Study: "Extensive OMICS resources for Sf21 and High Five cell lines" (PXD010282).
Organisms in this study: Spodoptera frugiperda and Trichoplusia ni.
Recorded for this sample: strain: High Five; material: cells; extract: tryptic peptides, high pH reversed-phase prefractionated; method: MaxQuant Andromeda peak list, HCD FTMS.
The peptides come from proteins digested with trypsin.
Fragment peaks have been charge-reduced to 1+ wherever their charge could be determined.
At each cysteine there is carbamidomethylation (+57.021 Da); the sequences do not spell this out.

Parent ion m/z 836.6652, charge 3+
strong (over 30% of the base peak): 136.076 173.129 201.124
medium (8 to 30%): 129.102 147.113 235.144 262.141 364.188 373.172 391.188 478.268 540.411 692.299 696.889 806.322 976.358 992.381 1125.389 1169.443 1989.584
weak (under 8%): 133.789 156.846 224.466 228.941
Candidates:
* SLYVDMRDDEDTM(+15.99)DNWDEDK, 0.75
* SLYVDM(+15.99)RDDEDTMDNWDEDK, 0.15
Taxon: Trichoplusia ni
Peak identities for the first candidate: y1 (147.113), y2 (262.141), y3 (391.188), y5 (692.299), y6 (806.322), y9 (1169.443), b2 (201.124), b3 (364.188), y1-H2O (129.102), y3-H2O (373.172), a2 (173.129), immonium Y (136.076)